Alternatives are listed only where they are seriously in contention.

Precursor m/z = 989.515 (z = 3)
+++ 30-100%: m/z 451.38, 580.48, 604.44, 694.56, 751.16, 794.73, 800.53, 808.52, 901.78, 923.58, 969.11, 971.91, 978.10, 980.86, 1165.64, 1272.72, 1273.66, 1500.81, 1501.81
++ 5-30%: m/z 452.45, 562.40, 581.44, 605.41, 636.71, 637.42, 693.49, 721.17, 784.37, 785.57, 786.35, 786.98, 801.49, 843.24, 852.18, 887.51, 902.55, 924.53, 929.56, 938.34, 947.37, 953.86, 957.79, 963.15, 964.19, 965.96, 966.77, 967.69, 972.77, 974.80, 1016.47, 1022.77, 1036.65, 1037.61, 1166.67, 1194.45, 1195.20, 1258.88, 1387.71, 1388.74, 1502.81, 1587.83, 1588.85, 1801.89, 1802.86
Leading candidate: [TMTpro]-GELPVEDDIDLSDVELDDLEK[TMTpro] [firm, 99%]
Modified residues: a TMTpro tag on the N-terminus and a TMTpro tag on K21 | Calculated mass: 2965.5153 Da | Intensity explained: 67% | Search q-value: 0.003 | Measured neutral mass: 2965.523 Da
Annotated peaks: 451.38 y(1)+, 452.45 y(1)+ isotope, 562.40 y(2)-H2O+, 580.48 y(2)+, 581.44 y(2)+ isotope, 604.44 b(3)+, 605.41 b(3)+ isotope, 693.49 y(3)+, 694.56 b(10)++, 751.16 b(11)++, 794.73 b(12)++, 800.53 b(5)+, 801.49 b(5)+ isotope, 808.52 y(4)+, 852.18 b(13)++, 901.78 b(14)++, 923.58 y(5)+, 924.53 y(5)+ isotope, 929.56 b(6)+, 965.96 b(15)++, 1022.77 b(16)++, 1036.65 y(6)+, 1037.61 y(6)+ isotope, 1165.64 y(7)+, 1166.67 y(7)+ isotope, 1194.45 b(19)++, 1258.88 b(20)++, 1272.72 b(9)+, 1273.66 b(9)+ isotope, 1387.71 b(10)+, 1388.74 b(10)+ isotope, 1500.81 b(11)+, 1501.81 b(11)+ isotope, 1587.83 b(12)+, 1588.85 b(12)+ isotope, 1801.89 b(14)+, 1802.86 b(14)+ isotope

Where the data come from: The analysed material came from Rattus norvegicus. The sample: material: neurointermediate lobe of pituitary; strain: Sprague Dawley; fraction: 12. Protein digestion was performed with trypsin. Tandem mass spectra were obtained on Orbitrap Fusion Lumos by means of CID fragmentation. Fragment masses are of low resolution, good to about 0.5 m/z.